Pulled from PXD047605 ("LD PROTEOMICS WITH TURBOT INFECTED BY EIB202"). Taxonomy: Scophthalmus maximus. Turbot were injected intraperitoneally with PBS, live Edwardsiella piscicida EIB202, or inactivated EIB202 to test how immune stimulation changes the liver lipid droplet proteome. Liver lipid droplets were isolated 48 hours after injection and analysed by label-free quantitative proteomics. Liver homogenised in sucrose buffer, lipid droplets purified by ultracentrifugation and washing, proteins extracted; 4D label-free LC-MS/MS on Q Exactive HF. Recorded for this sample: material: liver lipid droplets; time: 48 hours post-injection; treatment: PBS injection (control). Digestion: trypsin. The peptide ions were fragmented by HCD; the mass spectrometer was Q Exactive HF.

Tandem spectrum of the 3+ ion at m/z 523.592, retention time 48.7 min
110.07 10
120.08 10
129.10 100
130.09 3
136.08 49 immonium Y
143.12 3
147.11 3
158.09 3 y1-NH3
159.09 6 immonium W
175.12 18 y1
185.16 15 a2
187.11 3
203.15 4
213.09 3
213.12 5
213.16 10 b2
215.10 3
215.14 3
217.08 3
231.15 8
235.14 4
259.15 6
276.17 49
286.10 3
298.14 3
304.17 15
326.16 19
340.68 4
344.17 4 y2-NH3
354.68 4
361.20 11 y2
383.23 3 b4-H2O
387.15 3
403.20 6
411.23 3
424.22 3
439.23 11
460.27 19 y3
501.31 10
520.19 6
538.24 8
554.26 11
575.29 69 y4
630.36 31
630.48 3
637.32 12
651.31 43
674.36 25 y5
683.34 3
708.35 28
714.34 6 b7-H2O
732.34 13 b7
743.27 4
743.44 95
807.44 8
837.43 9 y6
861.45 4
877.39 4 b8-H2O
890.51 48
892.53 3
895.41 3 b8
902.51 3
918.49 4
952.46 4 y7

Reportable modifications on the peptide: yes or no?
No, there is none to report.

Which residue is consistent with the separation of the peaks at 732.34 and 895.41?
The residue matching the gap of 163.07 is tyrosine (Y), residue mass 163.06.

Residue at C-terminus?
The residue is arginine (R).

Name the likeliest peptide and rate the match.
- VLTSDTDYVDVWR: 0.99
Likely co-fragmented peptide: DWVHVAPLPDTYR (3+, m/z 523.60): y3 439.23, y4 554.26, y5 651.31, b6 708.35, y7 861.45, b8 918.49